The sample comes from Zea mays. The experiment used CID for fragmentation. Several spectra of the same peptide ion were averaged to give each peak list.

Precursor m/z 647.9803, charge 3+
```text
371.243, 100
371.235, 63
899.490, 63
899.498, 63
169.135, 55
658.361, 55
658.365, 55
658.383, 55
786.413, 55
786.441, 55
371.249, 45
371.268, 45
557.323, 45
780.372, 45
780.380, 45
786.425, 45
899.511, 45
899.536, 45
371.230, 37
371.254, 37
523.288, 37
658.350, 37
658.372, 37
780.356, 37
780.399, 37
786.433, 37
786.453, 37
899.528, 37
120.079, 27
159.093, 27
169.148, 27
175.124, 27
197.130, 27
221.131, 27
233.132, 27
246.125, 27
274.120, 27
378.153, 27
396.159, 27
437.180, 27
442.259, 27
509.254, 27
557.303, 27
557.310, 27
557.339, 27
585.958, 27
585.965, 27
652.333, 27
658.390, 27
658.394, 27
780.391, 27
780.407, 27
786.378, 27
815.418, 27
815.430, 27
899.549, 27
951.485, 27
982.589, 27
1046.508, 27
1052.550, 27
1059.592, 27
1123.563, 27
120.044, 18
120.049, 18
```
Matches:
  DAPVSWYATDALETM[+15.9949]KK [probable, 90%]
Mods: oxidation on M15
Elemental formula: C86H132N20O29S
Cleavages seen: 6 of 16
Order not shown by the fragments: D1-A2, P3-V4, S5-Y7, A8-T9, D10-L12, T14-K17
Annotation:
- 780.372: y13++
- 523.288: y4
- 159.093: immonium W
- 585.958: y15+++
- 652.333: y5
- 951.485: y8
- 1123.563: y10